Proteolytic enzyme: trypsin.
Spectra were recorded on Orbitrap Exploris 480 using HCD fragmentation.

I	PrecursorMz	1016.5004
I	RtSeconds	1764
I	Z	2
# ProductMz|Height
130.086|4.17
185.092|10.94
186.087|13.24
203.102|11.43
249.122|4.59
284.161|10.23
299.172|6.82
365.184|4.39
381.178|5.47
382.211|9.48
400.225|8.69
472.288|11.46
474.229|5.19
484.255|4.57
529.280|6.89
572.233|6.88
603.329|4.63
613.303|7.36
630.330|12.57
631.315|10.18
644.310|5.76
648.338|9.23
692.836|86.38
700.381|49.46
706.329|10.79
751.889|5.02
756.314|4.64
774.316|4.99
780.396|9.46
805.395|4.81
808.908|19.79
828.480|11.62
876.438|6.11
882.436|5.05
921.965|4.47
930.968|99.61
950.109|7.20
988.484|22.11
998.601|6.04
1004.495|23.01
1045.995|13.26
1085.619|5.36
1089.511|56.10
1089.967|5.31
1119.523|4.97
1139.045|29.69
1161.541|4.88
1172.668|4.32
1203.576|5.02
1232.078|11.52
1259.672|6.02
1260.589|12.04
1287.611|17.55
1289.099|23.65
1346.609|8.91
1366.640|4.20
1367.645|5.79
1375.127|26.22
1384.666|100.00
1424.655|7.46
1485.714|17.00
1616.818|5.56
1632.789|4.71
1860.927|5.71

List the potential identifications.
ANLTFTPPADGAAVTMQNGR (99%)

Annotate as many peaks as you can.
706.329 is y6 | 805.395 is y7 +V | 876.438 is y8 +A | 1004.495 is y10 +GA | 1119.523 is y11 +D | 1287.611 is y13 +PA | 644.310 is y13 2+ | 1384.666 is y14 +P | 692.836 is y14 2+ | 1485.714 is y15 +T | 1632.789 is y16 +F | 186.087 is b2 +AN | 299.172 is b3 +L | 648.338 is b6 +TFT | 1367.645 is y14-NH3 | 382.211 is b4-H2O | 529.280 is b5-H2O | 630.330 is b6-H2O | 631.315 is b6-NH3 | 381.178 is PPAD internal
Probably co-isolated: TTVGDGGGEVSDDPFGGGGESSSGLKPMPSIR (3+, m/z 1017.47): 203.102 is b2 | 472.288 is y4 | 603.329 is y5 | 700.381 is y6 | 828.480 is y7 | 1085.619 is y10 | 1259.672 is y12 | 1616.818 is y17 | 1860.927 is y19